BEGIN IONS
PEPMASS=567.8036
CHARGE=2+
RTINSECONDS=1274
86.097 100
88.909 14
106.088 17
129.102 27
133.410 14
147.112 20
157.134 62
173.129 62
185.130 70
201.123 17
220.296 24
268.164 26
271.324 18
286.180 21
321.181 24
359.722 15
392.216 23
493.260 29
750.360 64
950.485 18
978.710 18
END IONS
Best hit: LATVEQTASSK [0.99]
Molecular formula: C47H83N13O19
Bonds covered: 7 of 10
Protein: DNA mismatch repair protein HexA (hexA, P0A3R3)
Location: 212-222
Precursor neutral mass: 1133.593 Da
Stretches of unproven order: L1-A2, E5-Q6
Peak identities: {"imm L/I": 86.097, "b2": 185.130, "y7": 750.360, "a2": 157.134, "internal TV-28": 173.129, "y5": 493.260, "y1-18": 129.102, "b3-18": 268.164, "y3": 321.181, "y4": 392.216, "b3": 286.180, "y1": 147.112, "y9": 950.485, "internal TV": 201.123}

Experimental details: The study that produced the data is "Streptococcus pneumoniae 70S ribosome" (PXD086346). Origin (species): Streptococcus pneumoniae TIGR4. Enzymatic digestion was performed using trypsin. Instrument of acquisition: Q Exactive HF.